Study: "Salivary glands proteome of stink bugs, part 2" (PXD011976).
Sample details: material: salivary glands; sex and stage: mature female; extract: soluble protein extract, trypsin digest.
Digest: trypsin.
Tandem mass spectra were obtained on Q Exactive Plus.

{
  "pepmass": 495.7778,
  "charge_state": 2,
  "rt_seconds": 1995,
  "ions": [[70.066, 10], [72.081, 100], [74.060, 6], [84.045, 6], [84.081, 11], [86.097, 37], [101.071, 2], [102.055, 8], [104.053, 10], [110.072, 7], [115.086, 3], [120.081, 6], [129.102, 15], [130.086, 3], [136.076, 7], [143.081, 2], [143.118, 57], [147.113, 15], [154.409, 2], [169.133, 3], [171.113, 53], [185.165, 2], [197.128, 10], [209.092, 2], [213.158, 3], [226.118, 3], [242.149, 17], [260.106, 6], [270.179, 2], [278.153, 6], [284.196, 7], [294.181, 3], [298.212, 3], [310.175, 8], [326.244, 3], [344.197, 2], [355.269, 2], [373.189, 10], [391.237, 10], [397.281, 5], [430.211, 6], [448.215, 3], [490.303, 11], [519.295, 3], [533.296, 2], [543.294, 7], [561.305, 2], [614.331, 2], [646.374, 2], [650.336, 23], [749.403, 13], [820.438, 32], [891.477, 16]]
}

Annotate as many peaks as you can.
{"y1": 147.11, "y2": 278.15, "y3": 391.24, "y4": 519.30, "y5": 650.34, "y6": 749.40, "y7": 820.44, "y8": 891.48, "b2": 171.11, "b3": 242.15, "y1-18": 129.10, "y1-17": 130.09, "a2": 143.12, "AA-28 internal": 115.09, "AA internal": 143.08, "MQ internal": 260.11, "MQL internal": 373.19, "AVMQ internal": 430.21, "imm V": 72.08, "imm Q-17": 84.05, "imm K-17": 84.08, "imm L/I": 86.10, "imm Q": 101.07, "imm M": 104.05}

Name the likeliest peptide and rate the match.
VAAVMQLMK
ID confidence: very strong
Other contenders: none found

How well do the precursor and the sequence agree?
The m/z calculates to 495.7774, so the error is +0.9 ppm.

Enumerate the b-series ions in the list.
b2 and b3.

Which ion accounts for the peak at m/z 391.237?
The peak at m/z 391.237 belongs to y3, i.e. the last 3 residues (LMK), charge 1+.

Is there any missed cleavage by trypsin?
Missed cleavages: none.